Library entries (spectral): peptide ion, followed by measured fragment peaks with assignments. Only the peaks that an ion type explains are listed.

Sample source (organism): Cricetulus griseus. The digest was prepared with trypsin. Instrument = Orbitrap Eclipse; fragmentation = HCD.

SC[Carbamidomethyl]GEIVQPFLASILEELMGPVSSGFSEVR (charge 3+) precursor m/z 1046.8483
(241.08, 46) = internal-EE-18
(243.13, 84) = internal-EI
(248.07, 55) = b2
(259.09, 54) = internal-EE
(274.19, 76) = y2
(372.17, 65) = internal-LEE
(434.13, 101) = b4
(490.26, 50) = y4
(519.22, 37) = a5
(529.20, 34) = b5-18
(532.77, 149) = y10^2
(547.22, 102) = b5
(618.29, 41) = y12-17^2
(628.28, 64) = b6-18
(646.29, 213) = b6
(694.35, 123) = y6
(757.32, 37) = b7-17
(774.34, 302) = b7
(781.38, 124) = y7
(868.41, 281) = y8
(1018.46, 44) = b9
(1064.54, 627) = y10
(1121.55, 1000) = y11
(1131.55, 40) = b10
(1132.56, 44) = b10 iso1
(1202.57, 41) = b11
(1252.60, 344) = y12
(1271.59, 71) = b12-18
(1289.62, 54) = b12
(1365.68, 82) = y13
(1384.69, 63) = b13-18
(1494.72, 41) = y14
(1736.86, 39) = y16
Chance of being right: 0.99

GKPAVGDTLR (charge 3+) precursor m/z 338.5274
(129.11, 80) = immonium R
(158.09, 83) = y1-17
(169.10, 381) = b2-17
(175.12, 606) = y1
(186.12, 332) = b2
(243.64, 86) = y4-18^2
(268.16, 152) = internal-PAV
(271.18, 83) = y2-17
(274.10, 109) = internal-GDT
(288.20, 323) = y2
(325.19, 244) = internal-PAVG
(354.21, 593) = b4
(389.25, 705) = y3
(440.21, 90) = internal-PAVGD
(453.29, 81) = b5
(504.27, 255) = y4
(543.29, 189) = y5-18
(544.28, 108) = y5-17
(561.30, 1000) = y5
(660.37, 72) = y6
(731.40, 82) = y7
Chance of being right: 0.99